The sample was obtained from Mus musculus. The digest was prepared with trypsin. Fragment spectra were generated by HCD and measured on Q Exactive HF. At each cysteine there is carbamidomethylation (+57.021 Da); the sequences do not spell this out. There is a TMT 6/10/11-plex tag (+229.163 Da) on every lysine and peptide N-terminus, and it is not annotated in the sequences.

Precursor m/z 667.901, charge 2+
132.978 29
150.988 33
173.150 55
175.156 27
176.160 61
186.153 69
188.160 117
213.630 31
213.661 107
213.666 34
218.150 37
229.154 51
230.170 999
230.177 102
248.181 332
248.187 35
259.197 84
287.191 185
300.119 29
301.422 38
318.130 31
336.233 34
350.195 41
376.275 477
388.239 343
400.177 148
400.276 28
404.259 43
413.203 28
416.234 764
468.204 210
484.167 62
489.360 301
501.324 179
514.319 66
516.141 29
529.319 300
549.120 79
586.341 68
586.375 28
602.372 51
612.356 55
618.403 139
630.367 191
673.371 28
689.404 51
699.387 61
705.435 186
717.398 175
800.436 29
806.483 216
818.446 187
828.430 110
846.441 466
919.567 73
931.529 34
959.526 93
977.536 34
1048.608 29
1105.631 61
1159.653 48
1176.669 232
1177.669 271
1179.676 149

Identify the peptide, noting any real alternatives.
- GEITSEIK, near certain, 99%

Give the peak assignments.
376.275,y1
489.360,y2
618.403,y3
705.435,y4
806.483,y5
919.567,y6
1048.608,y7
287.191,b1
416.234,b2
529.319,b3
630.367,b4
717.398,b5
846.441,b6
959.526,b7
612.356,b4-H2O
699.387,b5-H2O
828.430,b6-H2O
259.197,a1
388.239,a2
501.324,a3
602.372,a4
689.404,a5
818.446,a6
931.529,a7
300.119,internal-TSE-H2O
318.130,internal-TSE
230.170,intact tag

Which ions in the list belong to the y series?
y1, y2, y3, y4, y5, y6 and y7.

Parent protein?
Zinc finger CCCH-type containing 12B (Zc3h12b, G3X9I7), residues 420 to 427.

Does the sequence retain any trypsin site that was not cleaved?
No site was missed.

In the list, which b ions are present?
b1, b2, b3, b4, b5, b6 and b7.